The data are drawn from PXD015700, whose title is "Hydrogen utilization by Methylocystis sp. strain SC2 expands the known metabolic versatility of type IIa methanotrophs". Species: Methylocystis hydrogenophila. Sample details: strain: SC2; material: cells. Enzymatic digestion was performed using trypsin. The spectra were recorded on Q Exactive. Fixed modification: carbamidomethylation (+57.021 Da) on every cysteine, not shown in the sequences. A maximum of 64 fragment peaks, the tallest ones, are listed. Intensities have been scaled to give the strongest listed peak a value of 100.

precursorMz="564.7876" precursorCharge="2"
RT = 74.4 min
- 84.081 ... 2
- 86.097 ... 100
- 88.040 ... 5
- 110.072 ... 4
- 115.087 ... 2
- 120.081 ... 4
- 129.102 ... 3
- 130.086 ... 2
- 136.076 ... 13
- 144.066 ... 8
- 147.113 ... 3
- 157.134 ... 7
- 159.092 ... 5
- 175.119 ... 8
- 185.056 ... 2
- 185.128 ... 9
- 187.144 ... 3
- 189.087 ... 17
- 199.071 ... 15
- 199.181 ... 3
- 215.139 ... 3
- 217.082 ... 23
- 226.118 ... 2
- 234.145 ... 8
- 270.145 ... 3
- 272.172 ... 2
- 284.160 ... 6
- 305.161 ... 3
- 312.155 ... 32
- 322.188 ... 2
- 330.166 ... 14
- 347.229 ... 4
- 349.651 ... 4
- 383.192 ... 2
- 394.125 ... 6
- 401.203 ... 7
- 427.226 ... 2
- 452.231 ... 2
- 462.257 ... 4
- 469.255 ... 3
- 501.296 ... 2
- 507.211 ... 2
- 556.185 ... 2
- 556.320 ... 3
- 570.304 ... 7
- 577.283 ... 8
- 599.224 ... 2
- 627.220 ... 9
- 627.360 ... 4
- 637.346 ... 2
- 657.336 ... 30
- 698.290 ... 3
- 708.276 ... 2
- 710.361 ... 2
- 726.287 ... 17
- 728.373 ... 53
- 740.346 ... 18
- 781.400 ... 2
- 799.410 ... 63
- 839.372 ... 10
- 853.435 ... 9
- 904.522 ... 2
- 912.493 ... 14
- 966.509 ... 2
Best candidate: DTLAASTFFR
Reliability: almost certain, 99%
Close rivals: none in contention
Monoisotopic mass: 1127.5611 Da
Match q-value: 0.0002
Precursor neutral mass: 1127.561 Da
Order not shown by the fragments: D1-T2
Fragment assignments:
L/I immonium 86.10
a1 88.04
F immonium 120.08
internal LA-CO 157.13
y1 175.12
internal LA 185.13
internal TL-CO 187.14
a2 189.09
b2-H2O 199.07
internal TL 215.14
b2 217.08
y2-NH3 305.16
b3-H2O 312.16
y2 322.19
b3 330.17
b4-H2O 383.19
b4 401.20
y3-NH3 452.23
y3 469.26
y4 570.30
y5 657.34
y6-H2O 710.36
y6 728.37
y7-H2O 781.40
y7 799.41
y8 912.49